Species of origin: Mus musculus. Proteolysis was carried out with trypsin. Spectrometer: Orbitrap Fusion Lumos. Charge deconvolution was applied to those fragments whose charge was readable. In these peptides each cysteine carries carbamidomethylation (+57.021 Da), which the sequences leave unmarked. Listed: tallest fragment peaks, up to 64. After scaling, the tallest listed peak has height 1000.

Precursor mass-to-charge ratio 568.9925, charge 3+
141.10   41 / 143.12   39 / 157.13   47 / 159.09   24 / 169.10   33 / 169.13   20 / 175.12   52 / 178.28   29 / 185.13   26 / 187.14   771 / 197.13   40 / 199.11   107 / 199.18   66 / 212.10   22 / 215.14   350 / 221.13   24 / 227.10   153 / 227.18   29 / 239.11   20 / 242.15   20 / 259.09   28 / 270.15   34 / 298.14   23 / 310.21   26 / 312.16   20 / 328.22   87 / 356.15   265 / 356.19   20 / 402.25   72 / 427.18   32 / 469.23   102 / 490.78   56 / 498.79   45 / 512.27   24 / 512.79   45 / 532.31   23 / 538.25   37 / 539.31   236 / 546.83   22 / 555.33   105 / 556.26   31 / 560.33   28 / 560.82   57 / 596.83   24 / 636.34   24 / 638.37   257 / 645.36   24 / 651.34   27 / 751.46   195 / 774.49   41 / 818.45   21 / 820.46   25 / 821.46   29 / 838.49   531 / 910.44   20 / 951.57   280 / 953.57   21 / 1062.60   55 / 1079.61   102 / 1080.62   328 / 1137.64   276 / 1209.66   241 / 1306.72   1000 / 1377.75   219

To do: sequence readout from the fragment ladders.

The neutral mass is 1703.956 Da for the 3+ precursor at m/z 568.9925.

y ions read from the C-terminal end; the starting point is water plus a proton (19.018):
y1 175.12: +156.10 = R
y3 402.25: +227.13 = possibly A + R, or L/I + N, or Q + V (order not shown)
y4 539.31: +137.06 = H
y5 638.37: +99.06 = V
y6 751.46: +113.09 = L/I
y7 838.49: +87.03 = S
y8 951.57: +113.08 = L/I
y9 1080.62: +129.05 = E
y10 1209.66: +129.04 = E
y11 1306.72: +97.06 = P
y12 1377.75: +71.03 = A
From the last y ion to the whole peptide (MH+): 327.21 = a gap that this step does not resolve

b ladder (N-terminus first), start = proton (1.007):
b2 215.14: +214.13 = possibly L/I + T (order not shown)
b3 328.22: +113.08 = L/I

Sequence with mass gaps: {214.13}LAPEELSLVH{227.13}R. Each L may be isoleucine.

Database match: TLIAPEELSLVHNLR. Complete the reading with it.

214.13: TL, 214.132 by calculation
227.13: NL, 227.127 by calculation
The peptide's calculated mass is 1703.957 Da.

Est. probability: 0.99
Ion assignments:
141.10  internal AP-CO
157.13  internal IA-CO
169.10  internal AP
175.12  y1
185.13  internal IA
187.14  a2
197.13  b2-H2O
199.11  internal PE-CO
199.18  internal LI-CO
215.14  b2
227.10  internal PE
227.18  internal LI
259.09  internal EE
298.14  internal APE
310.21  b3-H2O
328.22  b3
356.15  internal PEE
402.25  y3
427.18  internal APEE
469.23  internal PEEL
539.31  y4
556.26  internal PEELS
638.37  y5
751.46  y6
821.46  y7-NH3
838.49  y7
951.57  y8
1062.60  y9-H2O
1080.62  y9
1209.66  y10
1306.72  y11
1377.75  y12